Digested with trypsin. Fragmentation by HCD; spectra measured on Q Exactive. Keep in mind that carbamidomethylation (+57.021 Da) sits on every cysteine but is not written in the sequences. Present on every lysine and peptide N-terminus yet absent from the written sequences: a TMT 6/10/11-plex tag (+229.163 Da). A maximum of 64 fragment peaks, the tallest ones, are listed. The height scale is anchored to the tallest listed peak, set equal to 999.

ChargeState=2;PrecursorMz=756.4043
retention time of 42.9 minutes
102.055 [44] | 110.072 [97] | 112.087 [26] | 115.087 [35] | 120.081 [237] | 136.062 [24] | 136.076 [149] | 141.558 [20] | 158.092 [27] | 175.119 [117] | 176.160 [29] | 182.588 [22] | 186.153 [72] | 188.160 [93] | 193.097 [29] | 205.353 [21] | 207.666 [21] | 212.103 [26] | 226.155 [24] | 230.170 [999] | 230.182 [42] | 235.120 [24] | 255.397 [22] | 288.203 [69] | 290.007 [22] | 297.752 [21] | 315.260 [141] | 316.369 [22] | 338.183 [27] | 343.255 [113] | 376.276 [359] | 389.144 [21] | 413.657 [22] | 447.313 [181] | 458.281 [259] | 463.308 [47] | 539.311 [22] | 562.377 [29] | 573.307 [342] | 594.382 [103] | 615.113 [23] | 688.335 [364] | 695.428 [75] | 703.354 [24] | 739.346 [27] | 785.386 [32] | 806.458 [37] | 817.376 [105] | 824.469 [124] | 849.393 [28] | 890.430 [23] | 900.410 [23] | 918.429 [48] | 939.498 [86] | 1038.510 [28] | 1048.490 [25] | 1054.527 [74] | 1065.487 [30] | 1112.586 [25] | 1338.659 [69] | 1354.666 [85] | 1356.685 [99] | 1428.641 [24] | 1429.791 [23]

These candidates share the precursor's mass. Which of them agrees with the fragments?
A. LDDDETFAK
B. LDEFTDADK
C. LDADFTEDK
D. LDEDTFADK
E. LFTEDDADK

Choose A, LDDDETFAK. Matched b and y ions stand at 14 for A, 4 for B, 4 for C, 4 for D and 2 for E.

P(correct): 0.99
Annotated peaks:
102.055,immonium E
120.081,immonium F
230.170,cleaved tag
315.260,a1
343.255,b1
376.276,y1
447.313,y2
458.281,b2
573.307,b3
594.382,y3
688.335,b4
695.428,y4
806.458,y5-H2O
817.376,b5
824.469,y5
890.430,a6
900.410,b6-H2O
918.429,b6
939.498,y6
1054.527,y7
1065.487,b7